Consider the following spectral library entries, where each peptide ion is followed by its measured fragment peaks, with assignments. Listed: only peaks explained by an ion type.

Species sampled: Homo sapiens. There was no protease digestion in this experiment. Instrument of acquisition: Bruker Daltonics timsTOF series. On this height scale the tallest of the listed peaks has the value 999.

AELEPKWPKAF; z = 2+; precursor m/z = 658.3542
314.167:25 = b3
412.231:36 = int. PKW
415.217:19 = a4
437.248:31 = y7^2
443.210:46 = b4
462.266:54 = y4
540.306:22 = b9^2
622.841:19 = y10^2
637.377:37 = int. PKWPK
648.340:30 = y5
708.413:59 = int. PKWPKA
776.432:24 = y6
836.430:41 = b7-18
854.446:55 = b7
873.495:350 = y7
951.481:16 = b8
984.519:18 = y8-18
985.519:20 = y8-17
1002.536:46 = y8
1115.617:130 = y9
1132.608:57 = b10-18
1150.610:112 = b10
1315.692:999 = prec
Match probability: 99%

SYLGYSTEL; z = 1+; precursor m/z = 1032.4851
334.167:266 = int. YLG
364.177:161 = b3
403.195:327 = b4-18
421.203:566 = b4
449.219:191 = y4
556.273:828 = a5
566.251:164 = b5-18
584.263:832 = b5
594.271:406 = y5-18
653.288:398 = b6-18
669.294:163 = y6
671.296:999 = b6
754.343:503 = b7-18
772.350:378 = b7
782.385:371 = y7
883.381:553 = b8-18
1014.471:298 = prec-18
Match probability: 99%